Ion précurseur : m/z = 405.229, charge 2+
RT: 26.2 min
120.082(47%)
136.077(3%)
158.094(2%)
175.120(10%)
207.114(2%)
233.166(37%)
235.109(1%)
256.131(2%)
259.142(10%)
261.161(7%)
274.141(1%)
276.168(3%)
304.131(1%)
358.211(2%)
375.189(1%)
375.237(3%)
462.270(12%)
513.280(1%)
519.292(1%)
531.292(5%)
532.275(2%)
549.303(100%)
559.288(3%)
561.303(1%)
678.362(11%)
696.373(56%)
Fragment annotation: 120.08 [immonium F] | 158.09 [y1-NH3] | 175.12 [y1] | 207.11 [internal FS-CO] | 233.17 [a2] | 235.11 [internal FS] | 256.13 [internal SSV-H2O] | 259.14 [y2-NH3] | 261.16 [b2] | 274.14 [internal SSV] | 276.17 [y2] | 358.21 [y3-NH3] | 375.19 [internal SSVT] | 375.24 [y3] | 462.27 [y4] | 531.29 [y5-H2O] | 532.28 [y5-NH3] | 549.30 [y5] | 678.36 [y6-H2O] | 696.37 [y6]
Peptide matches:
- IFSSVTR (confidence 0.99)
Modified residues: none
Chemical formula: C36H60N10O11
Calculated mass: 808.4443 Da
Bonds covered: 6 of 6
Protein: Uncharacterized protein LOC113496134 (LOC113496134, A0A7E5VRY9)
Position in protein: 179-185
Species: Trichoplusia ni
Residues the ladder does not order: none

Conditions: Origin (species): Trichoplusia ni. Recorded for this sample: strain: High Five cells; material: purified recombinant human UBR4/KCMF1/CALM1 complex with copurified insect proteins; extract: HisTrap affinity and size-exclusion purification. The peptides result from digestion with trypsin. The measurements used Orbitrap Exploris 480 as the mass spectrometer and HCD for fragmentation.